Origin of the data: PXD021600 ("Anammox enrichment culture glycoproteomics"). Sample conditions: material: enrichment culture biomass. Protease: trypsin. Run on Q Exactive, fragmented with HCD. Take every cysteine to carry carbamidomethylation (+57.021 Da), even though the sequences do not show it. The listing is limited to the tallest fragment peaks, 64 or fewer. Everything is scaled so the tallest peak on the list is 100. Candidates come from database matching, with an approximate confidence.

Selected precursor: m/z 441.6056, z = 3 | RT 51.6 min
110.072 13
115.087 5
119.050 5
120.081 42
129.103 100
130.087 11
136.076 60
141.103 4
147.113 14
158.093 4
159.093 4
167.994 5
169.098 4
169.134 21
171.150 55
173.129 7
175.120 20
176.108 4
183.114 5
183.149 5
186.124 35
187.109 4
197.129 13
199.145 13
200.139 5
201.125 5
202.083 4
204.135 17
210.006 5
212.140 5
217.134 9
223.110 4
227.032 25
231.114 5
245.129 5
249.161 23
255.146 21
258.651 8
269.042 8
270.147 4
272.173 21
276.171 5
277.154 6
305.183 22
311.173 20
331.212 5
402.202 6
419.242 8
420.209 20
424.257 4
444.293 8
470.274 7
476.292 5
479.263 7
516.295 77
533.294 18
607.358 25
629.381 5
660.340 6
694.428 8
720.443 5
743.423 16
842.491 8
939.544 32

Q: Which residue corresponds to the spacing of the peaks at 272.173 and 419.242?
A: Spacing 147.069 -> phenylalanine (F), residue mass 147.068.

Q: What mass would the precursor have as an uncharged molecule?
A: Computed: 1321.795 Da. Method: (m/z − 1.00728) × 3.

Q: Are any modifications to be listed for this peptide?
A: No, nothing to report.

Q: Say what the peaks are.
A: 175.120: y_1 +R | 272.173: y_2 +P | 419.242: y_3 +F | 516.295: y_4 +P | 258.651: y_4++ | 629.381: y_5 +L | 743.423: y_6 +N | 842.491: y_7 +V | 939.544: y_8 +P | 470.274: y_8++ | 199.145: b_2 +VV | 694.428: b_7 | 158.093: y_1-NH3 | 255.146: y_2-NH3 | 171.150: a_2 | 311.173: internal-PVN | 424.257: internal-PVNL | 120.081: immonium F

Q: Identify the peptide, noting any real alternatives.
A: VVGKPVNLPFPR
How sure: very high
Likely co-fragmented peptide: KFTVSNIIDTGK (3+, m/z 441.58): 147.113: y_1 | 204.135: y_2 | 276.171: b_2 | 305.183: y_3 | 420.209: y_4 | 476.292: b_4 | 533.294: y_5